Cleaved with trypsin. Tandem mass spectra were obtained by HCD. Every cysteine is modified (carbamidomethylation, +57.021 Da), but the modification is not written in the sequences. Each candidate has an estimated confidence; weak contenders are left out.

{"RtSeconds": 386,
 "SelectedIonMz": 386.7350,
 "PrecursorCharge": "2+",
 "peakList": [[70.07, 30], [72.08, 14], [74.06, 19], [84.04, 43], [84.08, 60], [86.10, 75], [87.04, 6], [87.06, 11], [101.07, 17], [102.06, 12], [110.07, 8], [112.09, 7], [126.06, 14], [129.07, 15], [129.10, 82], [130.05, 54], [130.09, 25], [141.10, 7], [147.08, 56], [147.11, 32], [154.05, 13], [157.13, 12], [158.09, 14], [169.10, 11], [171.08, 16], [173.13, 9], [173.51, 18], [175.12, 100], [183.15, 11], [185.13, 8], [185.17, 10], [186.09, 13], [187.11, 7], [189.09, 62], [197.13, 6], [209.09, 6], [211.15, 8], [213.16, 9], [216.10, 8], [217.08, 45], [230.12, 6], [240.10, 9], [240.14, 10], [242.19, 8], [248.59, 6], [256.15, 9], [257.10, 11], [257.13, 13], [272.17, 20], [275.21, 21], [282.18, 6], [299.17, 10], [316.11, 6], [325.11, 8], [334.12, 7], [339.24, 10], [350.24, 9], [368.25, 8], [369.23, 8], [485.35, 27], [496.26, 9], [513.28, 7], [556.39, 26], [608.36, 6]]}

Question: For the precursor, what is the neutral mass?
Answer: M = (m/z − 1.00728) × 2 = 771.455 Da.

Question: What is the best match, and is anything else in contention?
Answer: SEAPLKK, 90%

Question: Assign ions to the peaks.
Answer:
y1-H2O	129.10
imm. L/I	86.10
a2	189.09
imm. K-NH3	84.08
b2	217.08
imm. E-H2O	84.04
y1	147.11
imm. P	70.07
y4	485.35
y5	556.39
y1-NH3	130.09
y2	275.21
imm. E	102.06
internal PLK	339.24
internal APL	282.18